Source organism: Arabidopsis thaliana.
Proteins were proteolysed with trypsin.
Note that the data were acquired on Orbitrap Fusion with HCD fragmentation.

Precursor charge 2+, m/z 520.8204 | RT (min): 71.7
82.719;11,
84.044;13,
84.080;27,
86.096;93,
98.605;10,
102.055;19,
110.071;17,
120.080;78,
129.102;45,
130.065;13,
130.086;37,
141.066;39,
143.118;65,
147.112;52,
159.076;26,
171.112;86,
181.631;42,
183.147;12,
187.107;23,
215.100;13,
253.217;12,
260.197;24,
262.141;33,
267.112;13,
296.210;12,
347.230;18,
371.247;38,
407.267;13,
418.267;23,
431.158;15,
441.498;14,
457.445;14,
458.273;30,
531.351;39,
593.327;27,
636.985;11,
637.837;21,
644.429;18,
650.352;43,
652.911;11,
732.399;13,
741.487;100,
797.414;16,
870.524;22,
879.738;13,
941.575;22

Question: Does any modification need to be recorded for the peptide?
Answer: None to report.

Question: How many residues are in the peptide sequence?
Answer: The peptide is 10 residues long.

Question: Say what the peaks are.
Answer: 84.044 (imm(E-H2O)), 84.080 (imm(K-NH3)), 86.096 (imm(L/I)), 102.055 (imm(E)), 129.102 (y1-H2O), 130.086 (y1-NH3), 141.066 (int(AS-H2O)), 143.118 (a2), 147.112 (y1), 159.076 (int(AS)), 171.112 (b2), 260.197 (y2), 347.230 (y3), 371.247 (y7²⁺), 418.267 (y4), 531.351 (y5), 644.429 (y6), 741.487 (y7), 870.524 (y8), 941.575 (y9)

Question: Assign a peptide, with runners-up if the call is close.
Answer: VAEPILASLK (confidence 0.99)

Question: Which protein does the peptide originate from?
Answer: RAN GTPase-activating protein 2 (RANGAP2, Q9M651), residues 171 to 180 (not unique: other genes encoding it, 1).

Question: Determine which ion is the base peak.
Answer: What appears at m/z 741.487 is y7, namely the last 7 residues (PILASLK), charge 1+.

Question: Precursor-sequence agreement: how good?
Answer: theoretical_mz=520.8211; error=-1.4 ppm.

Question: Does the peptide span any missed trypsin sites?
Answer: The peptide contains none.